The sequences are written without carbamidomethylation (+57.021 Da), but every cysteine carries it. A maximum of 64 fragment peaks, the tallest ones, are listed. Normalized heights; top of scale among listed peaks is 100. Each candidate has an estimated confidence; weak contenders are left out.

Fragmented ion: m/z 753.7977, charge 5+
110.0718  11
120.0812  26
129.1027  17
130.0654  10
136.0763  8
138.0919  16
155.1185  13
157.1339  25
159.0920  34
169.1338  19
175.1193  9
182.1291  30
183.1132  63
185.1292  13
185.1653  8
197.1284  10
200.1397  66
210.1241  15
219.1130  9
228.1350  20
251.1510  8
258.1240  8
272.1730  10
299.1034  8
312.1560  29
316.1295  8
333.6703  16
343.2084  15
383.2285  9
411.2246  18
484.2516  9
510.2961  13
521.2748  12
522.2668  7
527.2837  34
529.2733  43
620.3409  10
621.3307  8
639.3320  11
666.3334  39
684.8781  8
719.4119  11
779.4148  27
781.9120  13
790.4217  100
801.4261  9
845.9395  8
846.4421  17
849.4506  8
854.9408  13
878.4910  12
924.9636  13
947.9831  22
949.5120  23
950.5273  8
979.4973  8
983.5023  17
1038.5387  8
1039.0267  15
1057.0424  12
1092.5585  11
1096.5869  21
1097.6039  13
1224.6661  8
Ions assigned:
y(15)²⁺	790.42
a(2)	200.14
y(5)	529.27
y(6)	666.33
y(15)³⁺	527.28
imm. W	159.09
PVD internal	312.16
y(7)	779.41
imm. F	120.08
IA-CO internal	157.13
y(9)	949.51
y(17)²⁺	947.98
y(10)	1096.59
b(2)	228.14
VP-CO internal	169.13
VPVD internal	411.22
y(18)²⁺	983.50
y(16)-NH3²⁺	846.44
y(6)²⁺	333.67
y(3)	343.21
b(2)-H2O	210.12
y(15)-NH3²⁺	781.91
IA internal	185.13
PVDVV internal	510.30
y(16)²⁺	854.94
y(19)²⁺	1057.04
b(5)-H2O	521.27
y(8)	878.49
PVDVVE internal	639.33
imm. H	110.07
y(20)²⁺	1092.56
b(7)-H2O	719.41
VP internal	197.13
y(2)	272.17
b(6)-H2O	620.34
y(1)	175.12
PNGSK internal	484.25
AF internal	219.11
y(13)²⁺	684.88
b(6)-NH3	621.33
b(9)-H2O	979.50
y(16)-H2O²⁺	845.94
AW internal	258.12
WE internal	316.13
b(8)-NH3	849.45
y(11)	1224.67
LH internal	251.15
Match: QVPVDVVEMKETIIAFAWEPNGSKFAVLHGEAPR - very strong
Elemental formula: C172H266N44O49S | Calculated mass: 3763.9396 Da | Explained intensity: 78% | Residues the ladder does not order: Q1-V2, P3-I14, P20-N21, G22-S23, G30-E31

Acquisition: Source organism: Homo sapiens. The digesting enzyme was trypsin. Fragmentation by HCD.